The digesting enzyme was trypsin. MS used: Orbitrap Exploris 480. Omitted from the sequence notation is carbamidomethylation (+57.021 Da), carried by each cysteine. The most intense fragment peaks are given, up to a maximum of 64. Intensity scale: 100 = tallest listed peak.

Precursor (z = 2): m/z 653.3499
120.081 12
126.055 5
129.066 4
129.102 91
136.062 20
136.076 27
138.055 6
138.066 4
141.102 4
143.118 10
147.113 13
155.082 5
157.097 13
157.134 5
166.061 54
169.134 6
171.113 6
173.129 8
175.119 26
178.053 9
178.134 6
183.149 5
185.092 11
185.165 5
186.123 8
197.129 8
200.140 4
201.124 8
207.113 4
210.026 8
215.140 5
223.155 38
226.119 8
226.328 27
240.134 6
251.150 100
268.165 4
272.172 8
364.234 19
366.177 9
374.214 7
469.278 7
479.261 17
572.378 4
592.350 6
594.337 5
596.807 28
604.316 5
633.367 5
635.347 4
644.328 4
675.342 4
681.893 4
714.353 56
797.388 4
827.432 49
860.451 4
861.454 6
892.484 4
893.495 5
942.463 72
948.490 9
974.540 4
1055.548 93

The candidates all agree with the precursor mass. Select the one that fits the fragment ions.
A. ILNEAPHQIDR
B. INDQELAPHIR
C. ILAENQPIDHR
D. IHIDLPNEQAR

Answer D: IHIDLPNEQAR. Count the b and y ions that match: 2 for A, 2 for B, 2 for C and 11 for D.

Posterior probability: 0.99
Peak identities:
y1: 175.12
y3: 374.21
y6: 714.35
y7: 827.43
y8: 942.46
y9: 1055.55
y10^2: 596.81
b2: 251.15
b3: 364.23
b4: 479.26
b5: 592.35
a2: 223.16
int(HID): 366.18